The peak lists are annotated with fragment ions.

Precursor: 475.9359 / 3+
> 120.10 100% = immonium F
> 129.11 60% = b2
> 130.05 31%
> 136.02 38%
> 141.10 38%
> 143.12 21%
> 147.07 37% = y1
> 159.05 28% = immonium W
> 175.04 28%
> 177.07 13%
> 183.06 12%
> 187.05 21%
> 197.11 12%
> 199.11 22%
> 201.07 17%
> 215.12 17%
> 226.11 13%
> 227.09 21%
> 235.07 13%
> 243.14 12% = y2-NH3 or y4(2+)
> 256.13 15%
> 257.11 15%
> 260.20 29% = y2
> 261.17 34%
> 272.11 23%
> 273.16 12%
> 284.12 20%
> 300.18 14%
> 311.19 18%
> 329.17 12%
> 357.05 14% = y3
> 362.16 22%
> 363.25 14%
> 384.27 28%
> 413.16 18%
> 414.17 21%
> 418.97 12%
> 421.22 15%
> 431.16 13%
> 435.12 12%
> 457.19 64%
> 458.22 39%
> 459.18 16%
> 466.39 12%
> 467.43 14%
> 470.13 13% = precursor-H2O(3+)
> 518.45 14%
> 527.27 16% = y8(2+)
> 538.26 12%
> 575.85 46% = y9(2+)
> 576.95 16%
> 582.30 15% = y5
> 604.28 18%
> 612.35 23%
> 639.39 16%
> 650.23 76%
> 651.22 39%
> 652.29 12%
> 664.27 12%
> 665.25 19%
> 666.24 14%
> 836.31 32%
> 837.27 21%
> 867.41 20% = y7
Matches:
  AGFPWE(+57.02)VPKPLK: 0.65
  AGFPWEVPK(+57.02)PLK: 0.05
The site of the modification is ambiguous.

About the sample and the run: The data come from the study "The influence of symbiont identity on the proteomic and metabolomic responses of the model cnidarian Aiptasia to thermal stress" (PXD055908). The origin of the sample is Exaiptasia diaphana. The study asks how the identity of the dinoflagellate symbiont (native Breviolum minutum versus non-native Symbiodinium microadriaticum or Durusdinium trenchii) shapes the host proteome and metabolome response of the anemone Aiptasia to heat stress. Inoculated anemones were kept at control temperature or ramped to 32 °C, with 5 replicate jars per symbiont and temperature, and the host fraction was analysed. The sample: material: host tissue fraction (symbionts removed). Protein digestion was performed with trypsin. Data were collected with HCD fragmentation on Orbitrap Fusion Lumos. MS2 resolution: low (0.5 m/z tolerance).